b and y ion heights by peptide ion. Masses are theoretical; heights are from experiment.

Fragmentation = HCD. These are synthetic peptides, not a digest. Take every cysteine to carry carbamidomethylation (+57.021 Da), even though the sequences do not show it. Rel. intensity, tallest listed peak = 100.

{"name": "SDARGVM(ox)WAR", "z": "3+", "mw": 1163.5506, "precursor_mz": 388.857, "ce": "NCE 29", "peaks": [[175.119,52,"y1+"],[203.066,28,"b2+"],[246.156,37,"y2+"],[290.139,2,"y4++"],[293.651,4,"b6++"],[430.204,7,"b4+"],[432.235,91,"y3+"],[446.235,9,"y7++"],[481.753,100,"y8++"],[487.226,15,"b5+"],[539.267,54,"y9++"],[579.271,20,"y4+"],[586.294,41,"b6+"],[733.330,7,"b7+"],[735.361,7,"y6+"]]}

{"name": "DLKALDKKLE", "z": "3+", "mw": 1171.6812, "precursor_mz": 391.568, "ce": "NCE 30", "peaks": [[148.060,39,"y1+"],[229.118,10,"b2+"],[259.171,8,"y4++"],[261.145,12,"y2+"],[316.684,10,"y5++"],[357.213,8,"b3+"],[373.226,7,"y6++"],[389.239,25,"y3+"],[408.745,28,"y7++"],[428.250,39,"b4+"],[456.779,7,"b8++"],[472.792,100,"y8++"],[517.334,18,"y4+"],[529.334,12,"y9++"],[541.334,12,"b5+"],[632.361,26,"y5+"],[656.361,7,"b6+"],[745.445,12,"y6+"],[816.483,14,"y7+"]]}

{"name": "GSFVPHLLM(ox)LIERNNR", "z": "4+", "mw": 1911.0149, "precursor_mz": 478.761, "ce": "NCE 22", "peaks": [[145.061,13,"b2+"],[292.129,2,"b3+"],[391.198,2,"b4+"],[475.598,10,"y11+++"],[507.949,100,"y12+++"],[540.972,30,"y13+++"],[587.822,4,"y9++"],[589.994,57,"y14+++"],[644.364,6,"y10++"],[712.893,3,"y11++"],[761.420,18,"y12++"]]}

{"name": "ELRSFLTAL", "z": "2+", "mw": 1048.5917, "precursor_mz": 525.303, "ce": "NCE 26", "peaks": [[132.102,59,"y1+"],[203.139,80,"y2+"],[243.134,1,"b2+"],[304.187,15,"y3+"],[373.713,4,"b6++"],[399.235,3,"b3+"],[417.271,2,"y4+"],[424.237,21,"b7++"],[459.756,13,"b8++"],[486.267,2,"b4+"],[633.336,13,"b5+"],[746.420,62,"b6+"],[807.472,4,"y7+"],[847.467,100,"b7+"],[918.504,84,"b8+"]]}

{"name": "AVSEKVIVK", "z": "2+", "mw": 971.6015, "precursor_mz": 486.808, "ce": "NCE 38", "peaks": [[147.113,78,"y1+"],[171.113,65,"b2+"],[246.181,36,"y2+"],[258.145,19,"b3+"],[293.718,3,"y5++"],[359.265,39,"y3+"],[387.187,7,"b4+"],[401.755,31,"y7++"],[451.289,9,"y8++"],[458.334,30,"y4+"],[515.282,11,"b5+"],[586.429,31,"y5+"],[614.351,38,"b6+"],[715.471,16,"y6+"],[727.435,16,"b7+"],[802.503,100,"y7+"],[826.503,2,"b8+"],[901.572,4,"y8+"]]}

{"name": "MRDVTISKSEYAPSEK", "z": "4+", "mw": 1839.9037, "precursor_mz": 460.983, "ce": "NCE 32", "peaks": [[147.113,15,"y1+"],[202.092,3,"b3++"],[230.624,36,"y4++"],[266.142,3,"y5++"],[276.155,11,"y2+"],[288.149,9,"b2+"],[302.150,7,"b5++"],[363.187,31,"y3+"],[403.176,30,"b3+"],[460.240,100,"y4+"],[466.255,2,"b8++"],[502.244,28,"b4+"],[509.771,5,"b9++"],[519.759,9,"y9++"],[531.277,14,"y5+"],[563.275,22,"y10++"],[574.292,25,"b10++"],[603.292,32,"b5+"],[619.817,12,"y11++"],[655.824,10,"b11++"],[670.341,4,"y12++"],[691.343,1,"b12++"],[694.341,8,"y6+"],[716.376,24,"b6+"],[803.408,14,"b7+"],[823.383,5,"y7+"],[910.415,25,"y8+"],[931.503,5,"b8+"],[1038.510,2,"y9+"],[1125.542,3,"y10+"]]}

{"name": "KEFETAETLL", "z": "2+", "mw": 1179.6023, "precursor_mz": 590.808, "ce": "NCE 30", "peaks": [[132.102,42,"y1+"],[245.186,29,"y2+"],[418.195,5,"b7++"],[468.719,13,"b8++"],[534.256,9,"b4+"],[635.304,16,"b5+"],[706.341,26,"b6+"],[835.383,46,"b7+"],[936.431,100,"b8+"],[1049.515,31,"b9+"]]}

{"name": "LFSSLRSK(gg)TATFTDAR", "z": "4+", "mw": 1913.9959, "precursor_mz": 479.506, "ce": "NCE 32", "peaks": [[175.119,13,"y1+"],[231.619,3,"y4++"],[246.156,100,"y2+"],[261.160,20,"b2+"],[305.153,3,"y5++"],[348.192,2,"b3+"],[361.183,33,"y3+"],[462.231,62,"y4+"],[523.278,2,"y13+++"],[548.308,8,"b5+"],[601.311,2,"y15+++"],[609.299,57,"y5+"],[684.355,5,"y11++"],[710.347,37,"y6+"],[740.897,7,"y12++"],[781.384,16,"y7+"],[784.413,21,"y13++"],[827.929,23,"y14++"],[882.432,9,"y8+"]]}

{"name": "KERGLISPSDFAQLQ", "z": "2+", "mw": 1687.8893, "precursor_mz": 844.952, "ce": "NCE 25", "peaks": [[147.076,10,"y1+"],[260.160,9,"y2+"],[388.219,5,"y3+"],[414.246,2,"b3+"],[459.256,1,"y4+"],[542.293,3,"b10++"],[584.352,3,"b5+"],[606.325,3,"y5+"],[615.828,5,"b11++"],[651.346,14,"b12++"],[697.436,17,"b6+"],[715.375,85,"b13++"],[716.383,2,"y13++"],[771.917,100,"b14++"],[780.904,2,"y14++"],[784.468,11,"b7+"],[905.436,7,"y8+"],[992.468,6,"y9+"],[1083.579,12,"b10+"],[1230.648,5,"b11+"],[1301.685,7,"b12+"]]}